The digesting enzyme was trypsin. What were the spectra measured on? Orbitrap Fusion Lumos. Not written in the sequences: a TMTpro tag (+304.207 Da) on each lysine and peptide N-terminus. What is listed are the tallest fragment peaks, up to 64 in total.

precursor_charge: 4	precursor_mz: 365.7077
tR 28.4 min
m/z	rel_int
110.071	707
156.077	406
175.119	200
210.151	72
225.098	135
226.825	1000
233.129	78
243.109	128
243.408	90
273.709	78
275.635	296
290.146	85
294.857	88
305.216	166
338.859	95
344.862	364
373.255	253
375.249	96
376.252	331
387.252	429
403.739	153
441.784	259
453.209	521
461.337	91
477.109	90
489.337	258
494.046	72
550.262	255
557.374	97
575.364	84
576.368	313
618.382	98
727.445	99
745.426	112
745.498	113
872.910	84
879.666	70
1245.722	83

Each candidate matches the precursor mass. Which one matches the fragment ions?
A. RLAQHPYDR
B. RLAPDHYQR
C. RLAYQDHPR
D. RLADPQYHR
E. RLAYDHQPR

Selected: A, RLAQHPYDR. Per candidate, the matched b and y ions number 6 for A, 1 for B, 1 for C, 1 for D and 1 for E.

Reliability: almost certain
Annotation:
110.071  immonium H
453.209  y3+
387.252  b4++
275.635  y4++
550.262  y4+
175.119  y1+
305.216  whole tag
557.374  b2-NH3+
290.146  y2+